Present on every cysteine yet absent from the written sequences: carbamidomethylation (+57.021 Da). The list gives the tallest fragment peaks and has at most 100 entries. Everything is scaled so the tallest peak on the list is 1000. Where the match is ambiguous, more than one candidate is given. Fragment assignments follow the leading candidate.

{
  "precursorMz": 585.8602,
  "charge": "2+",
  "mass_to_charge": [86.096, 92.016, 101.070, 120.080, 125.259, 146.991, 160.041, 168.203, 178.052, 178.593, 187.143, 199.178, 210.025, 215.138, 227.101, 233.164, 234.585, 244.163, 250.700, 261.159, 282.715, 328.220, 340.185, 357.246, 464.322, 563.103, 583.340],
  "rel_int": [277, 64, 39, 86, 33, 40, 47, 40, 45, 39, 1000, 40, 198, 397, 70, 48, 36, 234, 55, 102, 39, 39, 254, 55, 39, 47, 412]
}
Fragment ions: 86.096 [L/I immonium] | 120.080 [F immonium] | 187.143 [a2] | 215.138 [b2] | 227.101 [int(PE)] | 233.164 [int(LF-CO)] | 244.163 [y2] | 261.159 [int(LF)] | 328.220 [b3] | 340.185 [int(IPE)] | 357.246 [y3] | 583.340 [y5]
Proposed peptide: TILFIPELPK (confidence 0.98)
Modified residues: none
Mass error: -0.1 ppm
Share of listed intensity explained: 79%
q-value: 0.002
From protein: Glycine N-acyltransferase-like protein 2 (GLYATL2, Q8WU03)
Species: Homo sapiens

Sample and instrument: The origin of the sample is Homo sapiens. Recorded for this sample: material: eccrine sweat; clinical group: healthy. Proteins were proteolysed with trypsin. Acquired on Q Exactive Plus. These are deconvoluted peaks, so an ion of higher charge, the precursor included, can appear at its 1+ m/z.